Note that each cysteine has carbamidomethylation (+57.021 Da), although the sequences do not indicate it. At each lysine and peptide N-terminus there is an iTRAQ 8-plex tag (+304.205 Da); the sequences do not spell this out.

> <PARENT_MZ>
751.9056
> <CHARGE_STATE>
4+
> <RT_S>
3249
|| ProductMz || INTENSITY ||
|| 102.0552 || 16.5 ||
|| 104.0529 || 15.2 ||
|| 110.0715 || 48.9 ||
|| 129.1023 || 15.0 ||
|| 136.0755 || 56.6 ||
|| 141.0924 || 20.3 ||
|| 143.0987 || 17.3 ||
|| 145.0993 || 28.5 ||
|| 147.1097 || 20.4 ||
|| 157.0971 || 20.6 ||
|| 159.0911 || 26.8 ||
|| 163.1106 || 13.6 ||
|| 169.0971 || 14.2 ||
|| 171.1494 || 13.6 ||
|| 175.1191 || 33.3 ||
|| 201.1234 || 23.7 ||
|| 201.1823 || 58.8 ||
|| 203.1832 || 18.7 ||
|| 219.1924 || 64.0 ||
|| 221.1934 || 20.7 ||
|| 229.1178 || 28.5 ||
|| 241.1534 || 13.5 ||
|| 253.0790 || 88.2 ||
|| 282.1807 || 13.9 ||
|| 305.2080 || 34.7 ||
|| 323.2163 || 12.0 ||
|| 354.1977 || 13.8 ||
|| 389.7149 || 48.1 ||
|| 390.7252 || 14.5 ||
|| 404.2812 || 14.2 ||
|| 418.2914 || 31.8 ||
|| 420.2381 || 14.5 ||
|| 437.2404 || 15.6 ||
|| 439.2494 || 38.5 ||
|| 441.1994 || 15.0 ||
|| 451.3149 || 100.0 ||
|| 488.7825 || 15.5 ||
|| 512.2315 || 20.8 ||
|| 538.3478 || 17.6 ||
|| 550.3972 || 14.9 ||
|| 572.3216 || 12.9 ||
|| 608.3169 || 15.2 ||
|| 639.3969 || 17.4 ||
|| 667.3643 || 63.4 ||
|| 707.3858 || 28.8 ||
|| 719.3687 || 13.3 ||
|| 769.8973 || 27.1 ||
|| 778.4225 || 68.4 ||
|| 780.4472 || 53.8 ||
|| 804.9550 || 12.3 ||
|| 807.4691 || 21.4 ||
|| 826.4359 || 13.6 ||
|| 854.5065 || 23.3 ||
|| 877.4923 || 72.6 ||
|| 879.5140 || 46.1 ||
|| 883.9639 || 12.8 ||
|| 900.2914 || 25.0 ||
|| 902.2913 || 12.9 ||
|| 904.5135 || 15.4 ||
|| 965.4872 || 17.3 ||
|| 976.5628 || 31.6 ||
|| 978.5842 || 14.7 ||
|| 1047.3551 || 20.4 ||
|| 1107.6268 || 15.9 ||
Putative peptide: DSTVAVVVYDITNANSFHQTSK
Confidence in the match: 0.99
Formula: C118[13C]14H210N34[15N]2O43 | Calculated mass: 3003.5763 Da | Error: +5.7 ppm | Matched intensity: 32% | Bond coverage: 14 of 21 | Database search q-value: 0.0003 | Observed mass: 3003.593 Da | Residues the ladder does not order: S2-T3, Y9-D10, N13-F17, H18-Q19
Identified fragments: immonium H (110.0715) | immonium Y (136.0755) | b1+ (420.2381) | y1+ (451.3149) | y2+ (538.3478) | b3+ (608.3169) | y3+ (639.3969) | b4+ (707.3858) | y10++ (719.3687) | y11++ (769.8973) | b5+ (778.4225) | y12++ (826.4359) | b6+ (877.4923) | y5+ (904.5135) | y14++ (965.4872) | b7+ (976.5628)

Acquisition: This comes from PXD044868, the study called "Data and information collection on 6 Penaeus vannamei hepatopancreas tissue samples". The material is from Penaeus vannamei. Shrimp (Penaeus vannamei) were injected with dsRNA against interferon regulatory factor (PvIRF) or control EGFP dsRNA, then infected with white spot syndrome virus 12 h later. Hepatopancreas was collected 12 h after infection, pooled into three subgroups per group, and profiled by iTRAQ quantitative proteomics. For digestion, trypsin was used. The spectra were recorded on Q Exactive HF.